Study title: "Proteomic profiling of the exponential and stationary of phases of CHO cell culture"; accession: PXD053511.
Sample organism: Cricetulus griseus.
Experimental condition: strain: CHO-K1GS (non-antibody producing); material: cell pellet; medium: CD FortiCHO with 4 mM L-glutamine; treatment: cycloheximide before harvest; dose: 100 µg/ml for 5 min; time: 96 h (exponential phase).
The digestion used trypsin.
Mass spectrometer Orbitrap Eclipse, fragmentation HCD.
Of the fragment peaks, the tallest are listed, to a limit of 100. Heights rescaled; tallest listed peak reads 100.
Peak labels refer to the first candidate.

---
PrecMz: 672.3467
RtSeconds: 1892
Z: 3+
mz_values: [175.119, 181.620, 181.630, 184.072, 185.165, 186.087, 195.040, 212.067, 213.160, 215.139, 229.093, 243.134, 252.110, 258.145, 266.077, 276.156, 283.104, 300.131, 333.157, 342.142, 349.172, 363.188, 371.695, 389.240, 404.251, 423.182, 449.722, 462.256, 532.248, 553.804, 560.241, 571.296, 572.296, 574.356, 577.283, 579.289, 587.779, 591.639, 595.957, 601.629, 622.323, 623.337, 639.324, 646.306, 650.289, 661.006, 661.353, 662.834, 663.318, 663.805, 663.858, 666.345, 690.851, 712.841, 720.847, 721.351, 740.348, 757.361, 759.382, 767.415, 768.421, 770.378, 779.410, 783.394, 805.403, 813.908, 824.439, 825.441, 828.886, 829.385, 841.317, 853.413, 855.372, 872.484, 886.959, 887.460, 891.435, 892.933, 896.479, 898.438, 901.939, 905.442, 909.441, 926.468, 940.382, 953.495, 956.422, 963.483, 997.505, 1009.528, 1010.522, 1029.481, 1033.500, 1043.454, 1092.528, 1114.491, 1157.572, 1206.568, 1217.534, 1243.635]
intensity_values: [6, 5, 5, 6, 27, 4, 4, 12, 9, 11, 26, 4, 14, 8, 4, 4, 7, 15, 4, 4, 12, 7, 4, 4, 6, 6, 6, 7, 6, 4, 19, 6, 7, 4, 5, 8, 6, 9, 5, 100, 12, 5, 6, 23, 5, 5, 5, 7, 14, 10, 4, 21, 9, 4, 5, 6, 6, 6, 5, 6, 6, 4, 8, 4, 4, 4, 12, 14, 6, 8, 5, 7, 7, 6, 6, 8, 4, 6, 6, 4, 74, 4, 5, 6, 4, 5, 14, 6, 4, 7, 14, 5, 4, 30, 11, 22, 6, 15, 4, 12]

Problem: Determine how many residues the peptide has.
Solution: The peptide has 18 residues.

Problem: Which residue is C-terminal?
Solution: K, lysine.

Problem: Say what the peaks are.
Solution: 276.156: y2+; 363.188: y3+; 646.306: y6+; 905.442: y8+; 1033.500: y9+; 1243.635: y11+; 622.323: y11++; 690.851: y12++; 759.382: y13++; 853.413: y15++; 901.939: y16++; 601.629: y16+++; 639.324: y17+++; 213.160: b2+; 258.145: y2-H2O+; 892.933: y16-H2O++; 185.165: a2+; 666.345: p-H2O+++; 423.182: internal PGMH; 560.241: internal PGMHH

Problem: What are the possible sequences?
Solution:
1. VLPGMHHPIQMKPADSEK - confident, 99%